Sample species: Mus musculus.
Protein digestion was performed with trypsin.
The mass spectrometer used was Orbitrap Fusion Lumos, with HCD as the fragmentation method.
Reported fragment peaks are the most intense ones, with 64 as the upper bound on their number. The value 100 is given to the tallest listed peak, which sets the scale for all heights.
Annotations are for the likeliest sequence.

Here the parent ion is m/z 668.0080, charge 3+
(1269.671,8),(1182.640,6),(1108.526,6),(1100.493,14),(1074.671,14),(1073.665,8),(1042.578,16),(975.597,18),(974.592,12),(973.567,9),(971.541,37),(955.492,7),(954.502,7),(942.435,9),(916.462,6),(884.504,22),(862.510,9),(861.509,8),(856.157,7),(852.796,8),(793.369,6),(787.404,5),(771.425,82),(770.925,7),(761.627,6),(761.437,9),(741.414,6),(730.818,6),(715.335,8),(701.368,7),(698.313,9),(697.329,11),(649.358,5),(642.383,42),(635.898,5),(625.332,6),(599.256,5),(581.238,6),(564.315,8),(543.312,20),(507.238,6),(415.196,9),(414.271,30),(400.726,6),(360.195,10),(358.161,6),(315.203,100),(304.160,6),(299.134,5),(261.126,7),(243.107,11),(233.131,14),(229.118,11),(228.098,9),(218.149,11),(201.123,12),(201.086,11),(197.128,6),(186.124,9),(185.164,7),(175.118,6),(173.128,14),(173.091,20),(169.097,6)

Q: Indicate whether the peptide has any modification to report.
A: Modifications to report: none.

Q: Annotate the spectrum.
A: 169.10 [internal-PA], 173.09 [b2], 197.13 [internal-VP], 201.12 [y2-NH3], 218.15 [y2], 229.12 [internal-EV], 243.11 [internal-NQ], 315.20 [y3], 358.16 [internal-EVE], 414.27 [y4], 415.20 [b4], 543.31 [y5], 642.38 [y6], 697.33 [b8-H2O], 698.31 [b8-NH3], 715.34 [b8], 771.43 [y7], 884.50 [y8], 942.44 [b11-H2O], 971.54 [y9], 1042.58 [y10], 1100.49 [b13-H2O], 1182.64 [y12-H2O], 1269.67 [y13-H2O]

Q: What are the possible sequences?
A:
#1 ATNQGGSVSGTASLEVEVPAK	high